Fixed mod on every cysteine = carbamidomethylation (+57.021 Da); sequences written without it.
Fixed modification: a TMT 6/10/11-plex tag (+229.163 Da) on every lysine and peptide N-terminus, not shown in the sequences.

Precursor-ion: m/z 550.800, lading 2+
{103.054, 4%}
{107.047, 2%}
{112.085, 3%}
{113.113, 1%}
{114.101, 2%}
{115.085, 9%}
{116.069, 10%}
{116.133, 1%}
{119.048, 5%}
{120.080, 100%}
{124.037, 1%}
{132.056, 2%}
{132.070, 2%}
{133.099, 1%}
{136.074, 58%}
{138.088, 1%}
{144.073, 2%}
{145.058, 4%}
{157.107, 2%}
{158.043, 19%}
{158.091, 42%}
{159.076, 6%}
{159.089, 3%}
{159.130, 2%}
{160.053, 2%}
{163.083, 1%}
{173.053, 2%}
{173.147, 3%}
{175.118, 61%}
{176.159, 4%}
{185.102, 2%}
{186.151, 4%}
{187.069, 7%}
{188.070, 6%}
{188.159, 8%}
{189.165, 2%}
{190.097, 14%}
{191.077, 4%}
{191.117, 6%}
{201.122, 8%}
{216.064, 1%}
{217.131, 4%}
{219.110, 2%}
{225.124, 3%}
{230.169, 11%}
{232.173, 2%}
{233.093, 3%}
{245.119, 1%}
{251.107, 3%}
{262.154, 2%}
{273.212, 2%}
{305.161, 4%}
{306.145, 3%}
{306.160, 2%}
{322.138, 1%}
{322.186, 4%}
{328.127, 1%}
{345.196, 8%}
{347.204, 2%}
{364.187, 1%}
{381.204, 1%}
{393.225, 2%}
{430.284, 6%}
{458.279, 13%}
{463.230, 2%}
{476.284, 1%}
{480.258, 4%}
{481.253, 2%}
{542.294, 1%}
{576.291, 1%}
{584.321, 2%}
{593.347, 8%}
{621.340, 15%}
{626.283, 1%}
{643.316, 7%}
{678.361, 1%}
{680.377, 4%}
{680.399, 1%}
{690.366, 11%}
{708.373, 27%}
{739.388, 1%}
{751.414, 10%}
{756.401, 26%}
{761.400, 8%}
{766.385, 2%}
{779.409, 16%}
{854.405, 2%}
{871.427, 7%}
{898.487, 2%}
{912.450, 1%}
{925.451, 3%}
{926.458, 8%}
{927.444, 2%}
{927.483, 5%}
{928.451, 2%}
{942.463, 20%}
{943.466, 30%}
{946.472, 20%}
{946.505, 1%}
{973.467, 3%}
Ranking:
1. DLYSAFR, 99%
Backbone bonds with an ion: 6 of 6 | Precursor neutral mass: 1099.585 Da | Stretches of unproven order: none
Marked peaks:
ion	m/z
imm(R-NH3)	112.09
imm(F)	120.08
imm(Y)	136.07
y1-H2O	157.11
y1-NH3	158.09
int(SA)	159.08
y1	175.12
int(AF-CO)	191.12
int(AF)	219.11
intact tag	230.17
y2-NH3	305.16
int(SAF)	306.15
int(YSA)	322.14
y2	322.19
b1	345.20
int(LYS)	364.19
y3	393.23
a2	430.28
b2	458.28
y4-NH3	463.23
y4	480.26
a3	593.35
b3	621.34
y5-NH3	626.28
y5	643.32
a4	680.38
b4-H2O	690.37
b4	708.37
a5	751.41
y6	756.40
b5-H2O	761.40
b5	779.41

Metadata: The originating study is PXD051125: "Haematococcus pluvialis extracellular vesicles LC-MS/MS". Experimental condition: organism: Haematococcus pluvialis; material: extracellular vesicles from culture medium; treatment: high light (350 µmol/m2/s) and sodium acetate (45 mM) stress; extract: exosome protein extraction kit, tryptic peptides; method: TMT labelling, HPLC fractionation, LC-MS/MS. Proteolytic enzyme: trypsin.